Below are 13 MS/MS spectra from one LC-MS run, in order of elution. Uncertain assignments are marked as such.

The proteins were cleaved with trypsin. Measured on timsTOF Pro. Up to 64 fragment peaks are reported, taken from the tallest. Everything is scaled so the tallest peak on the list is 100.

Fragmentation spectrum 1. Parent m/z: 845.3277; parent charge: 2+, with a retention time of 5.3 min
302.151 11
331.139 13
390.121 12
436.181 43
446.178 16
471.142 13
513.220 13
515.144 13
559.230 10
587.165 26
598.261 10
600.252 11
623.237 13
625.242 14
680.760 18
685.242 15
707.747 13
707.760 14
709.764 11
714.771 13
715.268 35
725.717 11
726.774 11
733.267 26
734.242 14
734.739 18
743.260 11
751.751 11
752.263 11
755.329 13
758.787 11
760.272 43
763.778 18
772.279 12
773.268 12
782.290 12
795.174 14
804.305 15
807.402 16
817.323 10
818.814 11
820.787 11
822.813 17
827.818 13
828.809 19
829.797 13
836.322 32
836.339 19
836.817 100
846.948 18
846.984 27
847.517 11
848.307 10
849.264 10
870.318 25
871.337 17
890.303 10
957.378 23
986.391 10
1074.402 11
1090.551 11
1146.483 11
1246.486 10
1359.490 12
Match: GIC[+57.0215]NNFNHC[+57.0215]HC[+57.0215]EK, 0.99
Mods: carbamidomethylation on C3, carbamidomethylation on C9 and carbamidomethylation on C11 | Calculated mass: 1688.6606 Da | Precursor mass error: -11.7 ppm
Ions assigned:
* 836.817 = prec-NH3++
* 436.181 = y3+
* 760.272 = y11++
* 715.268 = y5-H2O+
* 733.267 = y5+
* 587.165 = internal C[+57.0215]HC[+57.0215]E
* 870.318 = y6+
* 957.378 = b8+
* 836.339 = prec-H2O++
* 763.778 = b12-NH3++
* 707.760 = b11++
* 331.139 = b3+
* 623.237 = y9++
* 772.279 = b12++
* 1359.490 = y10+
* 751.751 = y11-NH3++
* 559.230 = b5+

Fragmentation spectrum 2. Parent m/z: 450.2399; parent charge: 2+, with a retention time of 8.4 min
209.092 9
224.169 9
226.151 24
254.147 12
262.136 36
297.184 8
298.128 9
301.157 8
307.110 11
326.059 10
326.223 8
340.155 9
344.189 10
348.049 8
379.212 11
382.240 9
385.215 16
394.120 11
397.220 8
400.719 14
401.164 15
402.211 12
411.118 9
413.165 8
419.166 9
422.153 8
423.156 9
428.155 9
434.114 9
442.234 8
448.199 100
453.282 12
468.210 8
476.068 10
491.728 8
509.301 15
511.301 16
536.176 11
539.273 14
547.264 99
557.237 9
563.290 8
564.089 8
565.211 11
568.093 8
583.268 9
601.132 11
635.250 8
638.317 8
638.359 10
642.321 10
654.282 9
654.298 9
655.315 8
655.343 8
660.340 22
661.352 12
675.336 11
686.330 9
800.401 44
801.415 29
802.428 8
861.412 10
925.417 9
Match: VGT[-18.0106]LVGEDK, 0.85
Mods: dehydration on T3 | Calculated mass: 898.4760 Da | Precursor mass error: -11.9 ppm
Ions assigned:
* 448.199 = y4+
* 547.264 = y5+
* 800.401 = y8+
* 262.136 = y2+
* 660.340 = y6+
* 401.164 = internal VGED
* 509.301 = b6+
* 254.147 = internal GT[-18.0106]L

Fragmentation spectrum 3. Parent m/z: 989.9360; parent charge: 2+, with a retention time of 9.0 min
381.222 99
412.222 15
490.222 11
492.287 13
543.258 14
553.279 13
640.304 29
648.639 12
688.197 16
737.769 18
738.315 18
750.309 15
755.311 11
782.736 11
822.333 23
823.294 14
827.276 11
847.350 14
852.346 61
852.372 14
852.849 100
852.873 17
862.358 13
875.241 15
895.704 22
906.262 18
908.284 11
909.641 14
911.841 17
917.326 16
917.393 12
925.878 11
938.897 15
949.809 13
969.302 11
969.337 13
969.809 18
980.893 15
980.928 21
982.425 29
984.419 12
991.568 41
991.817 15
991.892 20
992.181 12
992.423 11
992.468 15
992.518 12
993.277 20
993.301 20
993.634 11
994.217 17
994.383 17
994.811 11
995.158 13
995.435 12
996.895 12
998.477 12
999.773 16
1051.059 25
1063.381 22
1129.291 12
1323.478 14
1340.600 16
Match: FKPGESFGGETSN[+0.9840]SGDPHK, 0.35
Ions assigned:
* 381.222 = y3+
* 640.304 = y6+
* 980.928 = prec-H2O++
* 738.315 = y7-NH3+
* 852.873 = y17++ M+1
* 852.372 = y17++
* 553.279 = y5+

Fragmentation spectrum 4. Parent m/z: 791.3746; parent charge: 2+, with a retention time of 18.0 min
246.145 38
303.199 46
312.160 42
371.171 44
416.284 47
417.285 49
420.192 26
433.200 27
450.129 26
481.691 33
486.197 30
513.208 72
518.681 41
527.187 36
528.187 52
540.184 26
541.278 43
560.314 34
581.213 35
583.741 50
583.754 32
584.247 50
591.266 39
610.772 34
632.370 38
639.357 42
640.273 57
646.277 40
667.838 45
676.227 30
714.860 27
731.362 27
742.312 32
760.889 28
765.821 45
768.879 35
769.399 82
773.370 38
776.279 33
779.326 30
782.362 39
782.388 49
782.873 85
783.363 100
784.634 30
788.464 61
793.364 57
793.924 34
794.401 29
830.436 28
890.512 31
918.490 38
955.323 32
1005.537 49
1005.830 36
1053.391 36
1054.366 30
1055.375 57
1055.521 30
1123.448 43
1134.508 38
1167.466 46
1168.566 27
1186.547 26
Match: C[+57.0215]SSDKDTC[+57.0215]VLLVGK, 0.60
Ions assigned:
* 782.873 = prec-NH3++
* 788.464 = y7+
* 583.741 = b10++
* 584.247 = b10++ M+1
* 416.284 = y4+
* 303.199 = y3+
* 518.681 = b9-NH3++
* 1053.391 = b9+
* 776.279 = b7-H2O+
* 450.129 = b4+

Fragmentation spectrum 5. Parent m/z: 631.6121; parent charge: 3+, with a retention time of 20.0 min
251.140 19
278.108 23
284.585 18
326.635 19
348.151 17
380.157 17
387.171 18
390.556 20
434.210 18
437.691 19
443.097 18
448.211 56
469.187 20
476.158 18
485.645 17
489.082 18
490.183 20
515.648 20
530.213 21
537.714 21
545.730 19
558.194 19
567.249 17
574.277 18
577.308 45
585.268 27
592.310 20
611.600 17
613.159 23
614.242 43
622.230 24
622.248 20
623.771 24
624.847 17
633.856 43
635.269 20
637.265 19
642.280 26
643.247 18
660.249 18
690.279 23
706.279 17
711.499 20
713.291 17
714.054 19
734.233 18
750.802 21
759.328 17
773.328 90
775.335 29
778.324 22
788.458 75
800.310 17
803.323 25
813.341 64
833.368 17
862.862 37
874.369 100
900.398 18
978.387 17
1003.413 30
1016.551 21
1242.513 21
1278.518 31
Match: PAVAEFSTSETMGHSADR, 0.90
Mods: none | Calculated mass: 1891.8370 Da | Precursor mass error: -11.9 ppm
Ions assigned:
* 874.369 = y8+
* 773.328 = y7+
* 813.341 = y15++
* 448.211 = y4+
* 862.862 = y16++
* 1278.518 = y12+
* 1003.413 = y9+
* 585.268 = y5+
* 642.280 = y6+
* 545.730 = y10++
* 437.691 = y8++
* 387.171 = y7++
* 713.291 = y13++
* 567.249 = y5-H2O+
* 348.151 = internal AEF

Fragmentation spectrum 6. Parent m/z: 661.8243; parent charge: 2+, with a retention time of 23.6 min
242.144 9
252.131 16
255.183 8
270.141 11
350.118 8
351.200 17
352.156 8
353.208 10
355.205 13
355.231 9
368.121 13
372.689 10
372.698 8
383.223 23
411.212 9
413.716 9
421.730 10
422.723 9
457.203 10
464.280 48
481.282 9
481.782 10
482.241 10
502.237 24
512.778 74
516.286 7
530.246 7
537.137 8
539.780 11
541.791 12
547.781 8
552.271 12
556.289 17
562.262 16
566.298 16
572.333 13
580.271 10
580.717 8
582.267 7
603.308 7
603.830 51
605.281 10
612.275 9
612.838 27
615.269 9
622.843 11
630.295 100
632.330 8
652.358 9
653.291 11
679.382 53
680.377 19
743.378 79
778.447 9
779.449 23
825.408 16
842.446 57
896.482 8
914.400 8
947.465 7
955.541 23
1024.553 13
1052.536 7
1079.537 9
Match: LSS[+79.9663]LVIQM[+15.9949]AHK, 0.95
Mods: phosphorylation on S3 and oxidation on M8 | Calculated mass: 1321.6465 Da | Precursor mass error: -9.4 ppm
Ions assigned:
* 630.295 = y5+
* 743.378 = y6+
* 512.778 = y9-H3PO4++
* 842.446 = y7+
* 679.382 = y6-CH4SO+
* 612.838 = prec-H3PO4++
* 502.237 = y4+
* 955.541 = y8+
* 383.223 = b4-H3PO4+
* 556.289 = y10-H3PO4++
* 566.298 = y5-CH4SO+
* 562.262 = b5-H2O+
* 825.408 = y7-NH3+
* 355.205 = y3+
* 1024.553 = y9-H3PO4+
* 368.121 = b3+
* 552.271 = a5+
* 539.780 = b10-H3PO4++
* 270.141 = b3-H3PO4+
* 580.271 = b5+
* 605.281 = y10++
* 421.730 = y7++
* 778.447 = y7-CH4SO+

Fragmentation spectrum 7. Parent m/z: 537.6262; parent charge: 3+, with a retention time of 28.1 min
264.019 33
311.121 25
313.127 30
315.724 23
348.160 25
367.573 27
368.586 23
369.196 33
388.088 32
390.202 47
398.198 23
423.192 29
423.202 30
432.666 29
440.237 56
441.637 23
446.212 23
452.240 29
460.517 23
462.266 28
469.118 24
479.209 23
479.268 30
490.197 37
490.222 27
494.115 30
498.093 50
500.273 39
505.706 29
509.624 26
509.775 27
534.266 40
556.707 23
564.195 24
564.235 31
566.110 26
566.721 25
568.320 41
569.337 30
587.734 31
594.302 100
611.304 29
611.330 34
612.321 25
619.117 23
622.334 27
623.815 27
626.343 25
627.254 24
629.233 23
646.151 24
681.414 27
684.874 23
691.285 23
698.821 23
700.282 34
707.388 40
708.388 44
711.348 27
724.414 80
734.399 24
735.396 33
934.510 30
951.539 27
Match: YPVNSVNILK[+43.0058]AHGR, 0.90
Mods: carbamylation on K10 | Calculated mass: 1609.8689 Da | Precursor mass error: -7.5 ppm
Ions assigned:
* 594.302 = y5-NH3+
* 724.414 = y6+
* 440.237 = y4+
* 707.388 = y6-NH3+
* 611.330 = y5+
* 369.196 = y3+
* 423.202 = y4-NH3+
* 934.510 = y8-NH3+
* 611.304 = internal PVNSVN
* 951.539 = y8+
* 626.343 = y11++
* 398.198 = internal PVNS

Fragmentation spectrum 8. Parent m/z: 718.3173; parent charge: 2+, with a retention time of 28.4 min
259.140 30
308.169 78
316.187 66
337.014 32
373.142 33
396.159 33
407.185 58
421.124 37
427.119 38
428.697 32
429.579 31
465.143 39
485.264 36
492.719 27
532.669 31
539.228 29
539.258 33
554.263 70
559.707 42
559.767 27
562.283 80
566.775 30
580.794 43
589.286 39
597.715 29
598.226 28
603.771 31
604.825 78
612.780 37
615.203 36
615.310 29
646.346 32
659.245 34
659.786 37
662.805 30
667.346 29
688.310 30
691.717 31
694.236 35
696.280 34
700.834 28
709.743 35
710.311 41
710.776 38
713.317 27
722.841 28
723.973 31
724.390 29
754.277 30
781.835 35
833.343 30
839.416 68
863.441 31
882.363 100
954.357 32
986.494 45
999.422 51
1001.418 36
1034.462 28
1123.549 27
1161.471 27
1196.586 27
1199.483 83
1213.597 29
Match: no peptide assigned

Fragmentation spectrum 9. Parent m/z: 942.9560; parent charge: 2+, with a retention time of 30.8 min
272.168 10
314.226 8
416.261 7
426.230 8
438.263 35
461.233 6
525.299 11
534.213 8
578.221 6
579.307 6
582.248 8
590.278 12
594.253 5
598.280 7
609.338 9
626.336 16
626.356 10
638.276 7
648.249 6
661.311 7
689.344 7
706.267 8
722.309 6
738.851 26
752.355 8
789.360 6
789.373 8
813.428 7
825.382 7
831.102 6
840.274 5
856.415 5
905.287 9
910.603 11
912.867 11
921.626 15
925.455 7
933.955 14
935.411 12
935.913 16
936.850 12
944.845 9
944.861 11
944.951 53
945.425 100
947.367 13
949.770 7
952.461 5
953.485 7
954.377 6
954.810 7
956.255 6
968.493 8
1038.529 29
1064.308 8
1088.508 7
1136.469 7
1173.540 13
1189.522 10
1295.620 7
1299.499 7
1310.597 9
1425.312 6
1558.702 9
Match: PQVLSTSSPAQQAENEAK, 0.80
Ions assigned:
* 438.263 = b4+
* 933.955 = prec-H2O++
* 590.278 = y5+
* 525.299 = b5+
* 626.356 = b6+
* 968.493 = b10+
* 789.373 = y7+
* 661.311 = y6+
* 461.233 = y4+

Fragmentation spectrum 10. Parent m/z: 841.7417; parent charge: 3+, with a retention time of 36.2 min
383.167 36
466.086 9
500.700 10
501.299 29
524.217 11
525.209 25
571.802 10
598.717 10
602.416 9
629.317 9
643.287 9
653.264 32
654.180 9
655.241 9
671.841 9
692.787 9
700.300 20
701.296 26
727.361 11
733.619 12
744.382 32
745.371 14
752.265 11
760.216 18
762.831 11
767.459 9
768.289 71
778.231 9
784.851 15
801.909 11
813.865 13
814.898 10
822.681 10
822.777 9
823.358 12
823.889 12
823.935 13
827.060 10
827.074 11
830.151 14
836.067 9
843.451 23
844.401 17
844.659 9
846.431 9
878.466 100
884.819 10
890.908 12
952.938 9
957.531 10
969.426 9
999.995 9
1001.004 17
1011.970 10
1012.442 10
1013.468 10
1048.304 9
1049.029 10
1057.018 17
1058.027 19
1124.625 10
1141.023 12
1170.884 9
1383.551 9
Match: C[+39.9949]PGINQDPGPHKDPALVQDSGLPK, 0.35
Ions assigned:
* 878.466 = y17++
* 768.289 = b7+
* 653.264 = b6+
* 744.382 = y7+
* 501.299 = y5+
* 525.209 = b5+
* 843.451 = y8+
* 700.300 = b13++
* 1057.018 = y20++
* 727.361 = y7-NH3+
* 1124.625 = y11+
* 1011.970 = b19++
* 836.067 = prec-NH3+++

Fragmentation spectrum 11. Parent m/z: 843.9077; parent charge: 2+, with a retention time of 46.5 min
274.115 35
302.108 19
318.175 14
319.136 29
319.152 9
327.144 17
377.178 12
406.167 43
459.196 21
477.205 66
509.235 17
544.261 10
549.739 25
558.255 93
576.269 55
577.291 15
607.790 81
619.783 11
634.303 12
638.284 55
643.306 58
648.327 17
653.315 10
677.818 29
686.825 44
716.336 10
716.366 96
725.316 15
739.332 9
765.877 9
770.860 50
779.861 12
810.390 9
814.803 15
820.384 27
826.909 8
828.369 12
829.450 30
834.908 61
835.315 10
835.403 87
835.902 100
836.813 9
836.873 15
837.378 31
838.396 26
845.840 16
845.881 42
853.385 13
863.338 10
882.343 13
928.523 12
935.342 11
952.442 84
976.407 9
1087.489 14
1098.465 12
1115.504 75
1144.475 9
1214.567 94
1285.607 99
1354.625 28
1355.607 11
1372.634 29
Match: unknown

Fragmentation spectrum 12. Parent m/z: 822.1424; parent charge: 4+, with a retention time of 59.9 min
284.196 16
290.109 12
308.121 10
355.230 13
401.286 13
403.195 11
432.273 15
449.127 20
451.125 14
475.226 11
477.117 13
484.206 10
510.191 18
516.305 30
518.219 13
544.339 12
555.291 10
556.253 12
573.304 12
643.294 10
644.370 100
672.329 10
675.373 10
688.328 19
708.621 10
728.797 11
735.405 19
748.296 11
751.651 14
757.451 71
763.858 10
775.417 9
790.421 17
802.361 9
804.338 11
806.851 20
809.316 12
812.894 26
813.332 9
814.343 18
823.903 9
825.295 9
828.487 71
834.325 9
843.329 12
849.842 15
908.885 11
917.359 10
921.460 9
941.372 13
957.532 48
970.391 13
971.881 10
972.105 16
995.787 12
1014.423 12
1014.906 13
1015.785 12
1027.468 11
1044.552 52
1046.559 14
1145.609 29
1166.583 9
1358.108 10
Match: AVLASMDNENMHTPDIGGQGTTSEAIQDIIR selected as M+1, 0.75; alternatively AVLASMDNEN[+0.9840]MHTPDIGGQGTTSEAIQDIIR, 0.10
Ions assigned for the first candidate:
* 644.370 = y5+
* 757.451 = y6+
* 828.487 = y7+
* 1044.552 = y9+
* 957.532 = y8+
* 516.305 = y4+
* 1145.609 = y10+
* 688.328 = b7+
* 284.196 = b3+
* 401.286 = y3+
* 355.230 = b4+
* 573.304 = b6+
* 403.195 = internal LASM
* 555.291 = b6-H2O+
* 802.361 = b8+

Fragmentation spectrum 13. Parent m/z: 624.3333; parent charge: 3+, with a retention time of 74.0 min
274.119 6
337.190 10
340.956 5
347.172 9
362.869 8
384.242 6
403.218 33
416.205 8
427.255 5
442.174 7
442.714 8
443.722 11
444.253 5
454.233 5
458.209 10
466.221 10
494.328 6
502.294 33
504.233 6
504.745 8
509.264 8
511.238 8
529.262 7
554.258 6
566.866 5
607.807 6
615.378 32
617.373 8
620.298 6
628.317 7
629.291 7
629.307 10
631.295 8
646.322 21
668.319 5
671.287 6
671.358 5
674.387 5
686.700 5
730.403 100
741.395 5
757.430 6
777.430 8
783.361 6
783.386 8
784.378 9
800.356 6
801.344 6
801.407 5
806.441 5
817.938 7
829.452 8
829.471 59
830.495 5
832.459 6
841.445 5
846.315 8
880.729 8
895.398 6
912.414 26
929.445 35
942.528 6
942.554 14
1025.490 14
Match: GHYTIGK[+43.0058]EIVDLVLDR, 0.40
Ions assigned:
* 730.403 = y6+
* 829.471 = y7+
* 929.445 = b8+
* 502.294 = y4+
* 615.378 = y5+
* 912.414 = b8-NH3+
* 942.554 = y8+
* 1025.490 = b9-NH3+
* 629.307 = b6+
* 620.298 = b11-NH3++
* 757.430 = y13++
* 427.255 = internal VDLV